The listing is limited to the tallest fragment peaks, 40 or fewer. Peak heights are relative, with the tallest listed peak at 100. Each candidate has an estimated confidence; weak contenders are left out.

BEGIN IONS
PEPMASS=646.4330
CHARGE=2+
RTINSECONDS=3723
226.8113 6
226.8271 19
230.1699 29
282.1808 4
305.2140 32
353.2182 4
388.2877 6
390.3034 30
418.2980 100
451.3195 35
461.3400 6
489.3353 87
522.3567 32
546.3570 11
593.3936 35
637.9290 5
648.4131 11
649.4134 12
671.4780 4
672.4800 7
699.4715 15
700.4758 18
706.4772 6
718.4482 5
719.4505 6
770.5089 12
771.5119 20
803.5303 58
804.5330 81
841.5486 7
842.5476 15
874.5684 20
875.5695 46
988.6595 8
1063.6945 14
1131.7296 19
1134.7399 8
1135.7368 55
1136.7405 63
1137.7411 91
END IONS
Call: [TMTpro]-LAPIAAK[TMTpro]
Chance of being right: 0.99
Calculated mass: 1290.8521 Da
Error: -0.5 ppm
Share of listed intensity explained: 47%
Bond coverage: 6 of 6
Measured neutral mass: 1290.851 Da
What each peak is:
  282.1808 API internal
  305.2140 intact tag
  353.2182 APIA internal
  390.3034 a1
  418.2980 b1
  451.3195 y1
  461.3400 a2
  489.3353 b2
  522.3567 y2
  593.3936 y3
  671.4780 a4
  699.4715 b4
  706.4772 y4
  770.5089 b5
  803.5303 y5
  841.5486 b6
  874.5684 y6

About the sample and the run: The proteins were cleaved with trypsin. The peptides were measured on Orbitrap Fusion Lumos.